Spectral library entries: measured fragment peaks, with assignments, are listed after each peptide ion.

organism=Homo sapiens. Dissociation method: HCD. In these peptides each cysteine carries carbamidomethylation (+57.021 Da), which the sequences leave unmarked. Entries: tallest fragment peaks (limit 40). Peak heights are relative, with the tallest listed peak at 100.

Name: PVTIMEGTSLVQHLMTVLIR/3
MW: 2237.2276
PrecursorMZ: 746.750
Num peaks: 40
120.0809 8
136.0755 8
169.1336 100 a2
175.1195 23 y1
187.1438 15 internal-TI-CO
197.1282 46 b2
215.1393 7 internal-TI
217.1375 7 internal-IM-CO
243.1337 7
245.1317 8 internal-IM
260.1968 17
280.1653 21 b3-H2O
288.2028 16 y2
298.1767 44 b3
358.2154 7 y6-NH3++
383.2642 6 a4
389.2378 13
393.2493 24 b4-H2O
401.2847 7 y3
411.2603 8 b4
487.2597 41
548.2178 15
601.4050 7 y5
705.4118 8 y12++
732.4421 32 y6
740.7432 16 parent-H2O+++
748.4171 15
784.4462 22 y14++
784.9545 27 y14++ isotope
845.5265 28 y7
848.9732 19 y15++
849.4806 30 y15++ isotope
914.4938 53 y16++
971.0287 6 y17++
971.5316 21
982.5913 38 y8
1020.4773 14
1021.5622 54 y18++
1110.6433 44 y9
1209.7001 18 y10
Posterior probability: 99%

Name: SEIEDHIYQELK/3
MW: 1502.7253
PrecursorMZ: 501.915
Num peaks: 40
110.0717 18 Imm-H
120.0808 13
126.0556 27
129.1024 33 y1-H2O
130.0857 20 y1-NH3
136.0758 11 Imm-Y
147.1132 39 y1
154.0498 36
157.1337 11
171.0765 40
175.1193 13
187.1081 39
189.0871 100 a2
215.1392 18 internal-EI-CO
217.0822 52 b2
243.1342 10 internal-EI
253.0932 13 internal-DH
260.1967 31 y2
299.0620 18
382.1341 7 internal-EDH
438.1625 7
456.1727 18
465.7554 25 y7++
495.2205 14 internal-IEDH
517.2993 7 y4
518.3104 60
519.3070 12
523.2686 27 y8++
578.7848 16 y9-H2O++
579.2875 20 y9-H2O++ isotope
587.7910 30 y9++
608.3029 12
644.3332 66 y10++
658.2881 11
680.3582 31 y5
786.3328 20
793.4382 25 y6
817.4381 9
1028.4656 15
1045.5270 12 y8
Posterior probability: 99%

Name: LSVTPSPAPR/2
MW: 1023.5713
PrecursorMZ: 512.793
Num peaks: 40
111.0443 6
129.0547 6
133.0612 13
136.0760 44
157.0977 3 internal-PS-CO
173.0564 14
173.1287 11 a2
175.1196 14 y1
183.1132 6 b2-H2O
185.0925 8 internal-PS
190.0827 8
201.1239 23 b2
212.1040 2
215.1395 6
255.1453 10 y2-NH3
270.1457 8 internal-SVT-H2O
272.1723 5 y2
282.1812 14 b3-H2O
283.1408 22
288.1562 8 internal-SVT
288.2036 7
291.1296 3
312.6775 10 y6++
320.1250 3
383.2286 5 b4-H2O
396.2252 6
401.2393 7 b4
404.2208 3 y8-NH3++
411.2462 10
440.2636 20 y4
527.2953 8 y5
606.3358 7 y6-H2O
607.3305 6
611.3654 7
624.3477 100 y6
681.3718 6
709.4188 3
725.3943 26 y7
824.4613 13 y8
911.4982 7 y9
Posterior probability: 99%